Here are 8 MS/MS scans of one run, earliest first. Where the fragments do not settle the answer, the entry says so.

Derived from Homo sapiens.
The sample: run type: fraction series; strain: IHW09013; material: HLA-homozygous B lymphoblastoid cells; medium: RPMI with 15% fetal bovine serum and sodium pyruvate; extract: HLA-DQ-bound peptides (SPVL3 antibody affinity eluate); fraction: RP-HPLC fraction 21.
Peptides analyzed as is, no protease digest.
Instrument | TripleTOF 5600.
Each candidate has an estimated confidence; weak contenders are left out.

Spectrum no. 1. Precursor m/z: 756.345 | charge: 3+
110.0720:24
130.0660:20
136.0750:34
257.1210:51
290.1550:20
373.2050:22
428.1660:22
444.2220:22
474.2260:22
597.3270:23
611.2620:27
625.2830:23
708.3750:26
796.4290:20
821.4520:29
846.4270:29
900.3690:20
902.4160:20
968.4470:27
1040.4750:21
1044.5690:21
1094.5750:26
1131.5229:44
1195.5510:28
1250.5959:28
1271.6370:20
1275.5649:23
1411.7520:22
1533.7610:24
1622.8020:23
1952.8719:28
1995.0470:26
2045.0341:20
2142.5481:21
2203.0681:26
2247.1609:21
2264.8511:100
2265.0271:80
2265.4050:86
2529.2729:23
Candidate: no reliable match

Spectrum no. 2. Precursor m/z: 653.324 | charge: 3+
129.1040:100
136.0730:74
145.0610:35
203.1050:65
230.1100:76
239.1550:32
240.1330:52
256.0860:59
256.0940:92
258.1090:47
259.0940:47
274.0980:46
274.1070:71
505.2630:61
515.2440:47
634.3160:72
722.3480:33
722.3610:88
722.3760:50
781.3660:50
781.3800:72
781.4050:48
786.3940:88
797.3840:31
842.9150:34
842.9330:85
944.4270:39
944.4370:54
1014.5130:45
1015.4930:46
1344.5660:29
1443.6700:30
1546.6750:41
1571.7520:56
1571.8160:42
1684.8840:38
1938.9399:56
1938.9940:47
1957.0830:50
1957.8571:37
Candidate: SGEIKEEQAQTGQPAGLSQ [uncertain]; LLRSNSDNNLNASAPDWA [outside chance]
More than one peptide fits the precursor and some of the fragments.
Interpreted peaks, taking the likeliest candidate:
b2	145.06
b3-H2O	256.09
b3	274.11
internal-KEEQ	515.24
y15++	786.39
b16-H2O++	797.38
y16++	842.93
y14	1443.67
y15	1571.75
y16	1684.88

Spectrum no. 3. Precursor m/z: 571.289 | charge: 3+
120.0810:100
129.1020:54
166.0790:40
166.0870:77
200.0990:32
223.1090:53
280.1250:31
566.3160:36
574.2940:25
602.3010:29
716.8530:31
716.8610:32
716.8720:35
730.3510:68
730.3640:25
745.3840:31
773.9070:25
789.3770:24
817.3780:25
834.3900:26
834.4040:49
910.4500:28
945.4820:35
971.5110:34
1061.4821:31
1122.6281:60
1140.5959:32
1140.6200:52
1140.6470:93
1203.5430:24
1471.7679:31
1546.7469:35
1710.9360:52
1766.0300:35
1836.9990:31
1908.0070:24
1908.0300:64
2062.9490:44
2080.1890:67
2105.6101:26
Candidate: ARSESAQSKMLSGVGGF [probable]
Interpreted peaks:
F immonium	120.08
y1	166.09
y2	223.11
y3	280.13
a6	574.29
b6	602.30
b14++	716.86
b7	730.35
b15++	745.38
b16++	773.91
b8	817.38
b9	945.48
b15-H2O	1471.77
b16	1546.75

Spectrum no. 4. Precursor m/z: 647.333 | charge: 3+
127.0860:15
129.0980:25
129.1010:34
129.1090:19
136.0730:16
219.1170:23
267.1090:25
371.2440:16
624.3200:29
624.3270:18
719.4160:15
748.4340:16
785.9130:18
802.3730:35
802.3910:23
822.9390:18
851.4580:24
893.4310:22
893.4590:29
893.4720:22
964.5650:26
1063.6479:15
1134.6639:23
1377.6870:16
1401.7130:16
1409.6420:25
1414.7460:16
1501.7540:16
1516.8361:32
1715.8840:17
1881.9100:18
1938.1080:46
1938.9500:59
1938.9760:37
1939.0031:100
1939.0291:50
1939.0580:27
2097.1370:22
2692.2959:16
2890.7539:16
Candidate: GPGGTSDAYAVIQVGKEKY [probable]
Interpreted peaks:
a2	127.09
Y immonium	136.07
y5	624.33
y14++	785.91
y7	851.46
y17++	893.46
y8	964.57
y9	1063.65
y10	1134.66
b16	1501.75

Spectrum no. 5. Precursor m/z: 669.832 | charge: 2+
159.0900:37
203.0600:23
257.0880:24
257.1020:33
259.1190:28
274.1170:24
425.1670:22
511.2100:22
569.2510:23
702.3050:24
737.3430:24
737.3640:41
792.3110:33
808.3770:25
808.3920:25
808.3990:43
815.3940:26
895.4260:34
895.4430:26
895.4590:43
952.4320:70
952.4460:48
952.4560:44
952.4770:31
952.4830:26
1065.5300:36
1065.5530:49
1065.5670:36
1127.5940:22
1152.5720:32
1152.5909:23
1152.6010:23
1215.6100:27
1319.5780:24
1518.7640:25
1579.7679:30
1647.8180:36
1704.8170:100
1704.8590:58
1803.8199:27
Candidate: WSLGSATCRTISG [secure]
Interpreted peaks:
W immonium	159.09
b2	274.12
y7	737.36
y8	808.40
y9	895.43
y10	952.46
y11	1065.53
y12	1152.57

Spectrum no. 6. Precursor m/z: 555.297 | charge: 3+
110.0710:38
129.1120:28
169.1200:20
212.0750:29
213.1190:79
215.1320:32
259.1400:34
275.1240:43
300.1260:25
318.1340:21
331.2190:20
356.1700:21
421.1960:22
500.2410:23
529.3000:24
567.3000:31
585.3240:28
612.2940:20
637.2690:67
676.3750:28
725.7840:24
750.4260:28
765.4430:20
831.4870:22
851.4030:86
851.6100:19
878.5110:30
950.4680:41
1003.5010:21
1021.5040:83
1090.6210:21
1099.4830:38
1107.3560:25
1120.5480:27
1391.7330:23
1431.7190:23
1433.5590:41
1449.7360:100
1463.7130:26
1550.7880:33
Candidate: ITDTLVAVTISEGAHH [secure]
Interpreted peaks:
H immonium	110.07
y2-H2O	275.12
internal-TDT	318.13
y4	421.20
y6	637.27
y8	851.40
y9	950.47
y10-H2O	1003.50
y10	1021.50
y14-H2O	1431.72
y14	1449.74
y15	1550.79

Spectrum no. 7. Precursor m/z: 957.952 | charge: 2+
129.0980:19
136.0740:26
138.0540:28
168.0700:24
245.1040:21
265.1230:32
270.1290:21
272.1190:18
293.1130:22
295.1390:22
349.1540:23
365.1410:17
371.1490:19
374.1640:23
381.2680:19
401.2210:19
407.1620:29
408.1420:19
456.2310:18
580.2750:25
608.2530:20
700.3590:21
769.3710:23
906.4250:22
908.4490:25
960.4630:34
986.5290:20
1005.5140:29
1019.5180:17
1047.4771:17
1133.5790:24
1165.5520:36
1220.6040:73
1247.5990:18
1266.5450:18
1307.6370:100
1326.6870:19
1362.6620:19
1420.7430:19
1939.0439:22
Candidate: YEDSLSSQVRTQMELE [secure]
Interpreted peaks:
Y immonium	136.07
a2	265.12
b2	293.11
b3	408.14
b5	608.25
y7	906.43
y8	1005.51
y9	1133.58
b10	1165.55
y10	1220.60
y11	1307.64
y12	1420.74

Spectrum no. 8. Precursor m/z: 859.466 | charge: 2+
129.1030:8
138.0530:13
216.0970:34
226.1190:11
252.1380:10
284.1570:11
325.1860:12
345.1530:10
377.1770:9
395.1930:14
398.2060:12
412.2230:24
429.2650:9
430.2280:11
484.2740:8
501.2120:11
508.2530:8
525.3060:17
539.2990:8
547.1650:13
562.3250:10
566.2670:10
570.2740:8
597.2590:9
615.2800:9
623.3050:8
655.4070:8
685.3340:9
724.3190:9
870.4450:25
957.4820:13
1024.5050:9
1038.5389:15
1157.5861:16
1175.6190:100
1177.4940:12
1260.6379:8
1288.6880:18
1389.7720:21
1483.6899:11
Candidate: SQLTLPATQCLAGKSVT [probable]
Interpreted peaks:
b2	216.10
internal-PATQ	398.21
b4-H2O	412.22
b4	430.23
internal-PATQC	501.21
b5-H2O	525.31
y6	562.33
y12-H2O	1157.59
y12	1175.62
y13	1288.69
y14	1389.77